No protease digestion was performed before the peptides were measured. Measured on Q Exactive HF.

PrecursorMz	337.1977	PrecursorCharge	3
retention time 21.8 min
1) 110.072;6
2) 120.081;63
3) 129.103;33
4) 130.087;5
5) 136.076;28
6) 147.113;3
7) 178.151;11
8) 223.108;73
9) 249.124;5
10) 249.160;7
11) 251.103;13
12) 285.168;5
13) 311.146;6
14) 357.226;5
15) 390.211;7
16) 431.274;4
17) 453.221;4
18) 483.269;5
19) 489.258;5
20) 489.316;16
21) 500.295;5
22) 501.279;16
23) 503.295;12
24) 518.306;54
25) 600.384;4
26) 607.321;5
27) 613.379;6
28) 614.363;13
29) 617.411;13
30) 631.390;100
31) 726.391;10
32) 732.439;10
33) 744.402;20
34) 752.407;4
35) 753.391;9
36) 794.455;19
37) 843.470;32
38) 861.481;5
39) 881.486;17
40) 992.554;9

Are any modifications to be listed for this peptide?
Modifications to report: none.

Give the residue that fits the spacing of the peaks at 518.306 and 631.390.
The distance between the peaks is 113.084, which fits the residue mass of leucine or isoleucine (L/I), 113.084.

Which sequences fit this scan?
KSYLSRQK, 95%

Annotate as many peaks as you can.
y1: 147.113
y3: 431.274
y4: 518.306
y5: 631.390
y6: 794.455
y7: 881.486
y1-H2O: 129.103
y1-NH3: 130.087
y4-H2O: 500.295
y4-NH3: 501.279
y5-H2O: 613.379
y5-NH3: 614.363
internal SY-CO: 223.108
internal SY: 251.103
internal RQ: 285.168
internal LSR: 357.226
imm. Y: 136.076

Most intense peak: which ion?
m/z 631.390 corresponds to y5, i.e. the last 5 residues (LSRQK), charge 1+.